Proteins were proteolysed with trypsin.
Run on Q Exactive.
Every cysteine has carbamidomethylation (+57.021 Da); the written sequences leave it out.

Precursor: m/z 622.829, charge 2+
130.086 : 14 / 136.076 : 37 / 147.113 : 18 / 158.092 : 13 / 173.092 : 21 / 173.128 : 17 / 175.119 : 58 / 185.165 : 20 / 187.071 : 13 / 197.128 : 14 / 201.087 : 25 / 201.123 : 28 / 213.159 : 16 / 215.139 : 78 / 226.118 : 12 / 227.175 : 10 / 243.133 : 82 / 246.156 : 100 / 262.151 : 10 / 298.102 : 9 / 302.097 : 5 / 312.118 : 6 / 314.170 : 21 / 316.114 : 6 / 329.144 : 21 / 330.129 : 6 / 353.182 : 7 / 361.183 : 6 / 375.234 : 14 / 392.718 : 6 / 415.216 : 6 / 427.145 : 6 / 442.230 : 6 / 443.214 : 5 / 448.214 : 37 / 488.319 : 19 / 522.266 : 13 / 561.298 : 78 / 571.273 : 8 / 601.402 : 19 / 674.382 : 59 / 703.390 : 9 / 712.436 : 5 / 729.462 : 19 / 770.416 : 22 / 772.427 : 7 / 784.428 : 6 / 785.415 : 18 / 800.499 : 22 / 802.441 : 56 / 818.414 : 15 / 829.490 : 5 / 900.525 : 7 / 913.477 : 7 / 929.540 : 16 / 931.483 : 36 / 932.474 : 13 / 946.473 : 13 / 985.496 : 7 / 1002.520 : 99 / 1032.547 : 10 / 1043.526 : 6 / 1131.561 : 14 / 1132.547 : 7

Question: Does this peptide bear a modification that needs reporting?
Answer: The answer is no.

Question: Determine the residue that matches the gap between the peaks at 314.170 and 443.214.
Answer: Gap: 129.044 | Match: glutamate (E) | Residue mass: 129.043

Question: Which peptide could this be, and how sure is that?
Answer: LEAEQIISDAR
Probability: 0.99

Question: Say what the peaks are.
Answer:
ion	m/z
y1-NH3	158.092
internal-EA-CO	173.092
internal-IS-CO	173.128
y1	175.119
internal-DA	187.071
internal-EA	201.087
internal-IS	201.123
a2	215.139
internal-II	227.175
b2	243.133
y2	246.156
internal-EAE-H2O	312.118
b3	314.170
internal-AEQ	329.144
internal-EAE	330.129
y3	361.183
y7-H2O^2	392.718
a4	415.216
internal-AEQI	442.230
b4	443.214
y4	448.214
y5	561.298
b5	571.273
y6	674.382
y7-H2O	784.428
y7-NH3	785.415
y7	802.441
y8-H2O	913.477
y8	931.483
y9-NH3	985.496
y9	1002.520
y10	1131.561

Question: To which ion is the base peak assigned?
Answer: m/z 246.156: y2, the last 2 residues (AR), charge 1+.

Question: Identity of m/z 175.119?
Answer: m/z 175.119: y1, the last residue (R), charge 1+.